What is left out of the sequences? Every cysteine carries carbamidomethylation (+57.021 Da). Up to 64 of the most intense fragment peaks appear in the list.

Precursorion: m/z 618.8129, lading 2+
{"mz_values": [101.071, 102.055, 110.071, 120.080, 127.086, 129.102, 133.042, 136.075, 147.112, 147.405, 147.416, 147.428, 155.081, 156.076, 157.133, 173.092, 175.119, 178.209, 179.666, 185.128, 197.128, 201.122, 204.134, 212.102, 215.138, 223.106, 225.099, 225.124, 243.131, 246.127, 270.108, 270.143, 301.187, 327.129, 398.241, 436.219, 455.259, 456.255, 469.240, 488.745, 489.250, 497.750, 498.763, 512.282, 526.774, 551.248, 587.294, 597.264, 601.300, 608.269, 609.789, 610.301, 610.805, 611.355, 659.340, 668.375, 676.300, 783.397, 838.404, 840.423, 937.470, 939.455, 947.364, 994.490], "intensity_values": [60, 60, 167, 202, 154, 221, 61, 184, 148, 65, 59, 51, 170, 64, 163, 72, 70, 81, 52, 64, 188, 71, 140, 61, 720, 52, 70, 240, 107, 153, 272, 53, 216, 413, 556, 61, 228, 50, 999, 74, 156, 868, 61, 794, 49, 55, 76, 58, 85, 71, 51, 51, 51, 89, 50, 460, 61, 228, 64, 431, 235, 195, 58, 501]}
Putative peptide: ELGPGDGVGGPPGK (99%)
PTMs: none
Formula: C53H85N15O19
Calculated mass: 1235.6146 Da
Precursor mass error: -2.7 ppm
Precursor neutral mass: 1235.611 Da
Stretches of unproven order: E1-L2
Peak annotations:
y11^2+ 469.24
y12^2+ 497.75
y6 512.28
a2 215.14
y4 398.24
y12 994.49
y8 668.38
y10 840.42
GPGD internal 327.13
PGD internal 270.11
b2-18 225.12
y11 937.47
y5 455.26
y9 783.40
y1-18 129.10
y3 301.19
GP internal 155.08
GP-28 internal 127.09
y1 147.11
y2 204.13
b2 243.13
y7 611.36
y12-18^2+ 488.75
b7-18 608.27
GPG internal 212.10
b5-18 436.22
a1 102.06
b6-18 551.25
prec-17^2+ isotope 610.81
prec-17^2+ 610.30
y5 isotope 456.26

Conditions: Fragmentation by HCD; spectra measured on Orbitrap Fusion ETD. Material: synthetic peptides.